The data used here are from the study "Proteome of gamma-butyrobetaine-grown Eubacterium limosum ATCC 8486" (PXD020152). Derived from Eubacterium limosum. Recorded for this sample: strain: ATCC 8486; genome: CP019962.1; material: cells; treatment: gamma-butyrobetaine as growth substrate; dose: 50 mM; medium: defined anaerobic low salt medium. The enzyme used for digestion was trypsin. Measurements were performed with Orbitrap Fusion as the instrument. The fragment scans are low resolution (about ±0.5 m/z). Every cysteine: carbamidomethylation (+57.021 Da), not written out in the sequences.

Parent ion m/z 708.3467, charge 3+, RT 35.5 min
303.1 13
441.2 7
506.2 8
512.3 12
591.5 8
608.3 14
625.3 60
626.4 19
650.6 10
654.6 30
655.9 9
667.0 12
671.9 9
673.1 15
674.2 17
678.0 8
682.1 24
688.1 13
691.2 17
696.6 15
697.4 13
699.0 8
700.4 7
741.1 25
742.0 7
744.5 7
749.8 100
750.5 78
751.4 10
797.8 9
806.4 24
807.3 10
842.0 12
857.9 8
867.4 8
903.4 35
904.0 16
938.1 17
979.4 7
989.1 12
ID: VNQVAIGSCTNSSWLDLMK, 90%
Modified residues: only the fixed ones | Molecular formula: C90H147N25O30S2 | Monoisotopic mass: 2122.0187 Da | Mass error: -0.2 ppm | Bonds covered: 7 of 18 | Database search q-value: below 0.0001 | Observed mass: 2122.018 Da
Fragment assignments:
441.2: b4+
506.2: y4+
512.3: b5+
608.3: b6-NH3+
625.3: b6+
626.4: b6+ iso1
678.0: y11++
749.8: y13++
806.4: y14++
842.0: y15++
857.9: b16-H2O++
979.4: y8+
989.1: b18++